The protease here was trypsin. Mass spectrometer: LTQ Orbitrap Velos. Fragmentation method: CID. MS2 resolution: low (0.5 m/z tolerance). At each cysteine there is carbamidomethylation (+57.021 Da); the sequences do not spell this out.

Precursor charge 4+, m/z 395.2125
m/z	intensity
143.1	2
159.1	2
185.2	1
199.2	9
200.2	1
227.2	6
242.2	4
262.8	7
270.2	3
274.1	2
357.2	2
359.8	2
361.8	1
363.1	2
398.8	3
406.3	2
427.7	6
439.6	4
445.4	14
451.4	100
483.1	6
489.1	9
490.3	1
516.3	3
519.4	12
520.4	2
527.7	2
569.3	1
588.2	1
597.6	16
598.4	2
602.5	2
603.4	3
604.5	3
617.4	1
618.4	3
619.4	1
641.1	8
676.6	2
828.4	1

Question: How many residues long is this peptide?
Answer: Residue count: 14.

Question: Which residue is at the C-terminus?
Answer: R, that is, arginine.

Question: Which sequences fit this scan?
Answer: IIASGVCHTDLHVR
Probability correct: 99%

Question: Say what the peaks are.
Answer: y4 2+ 262.8, y7 2+ 439.6, y8 2+ 519.4, y10 2+ 597.6, y10 3+ 398.8, y11 2+ 641.1, y11 3+ 427.7, y12 3+ 451.4, y13 3+ 489.1, b2 227.2, b10 2+ 527.7, y12-H2O 3+ 445.4, a2 199.2, a3 270.2

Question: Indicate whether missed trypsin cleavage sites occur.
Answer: The peptide contains none.

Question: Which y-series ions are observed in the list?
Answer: y4, y7, y8, y10, y11, y12 and y13.

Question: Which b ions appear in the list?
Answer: b2 and b10.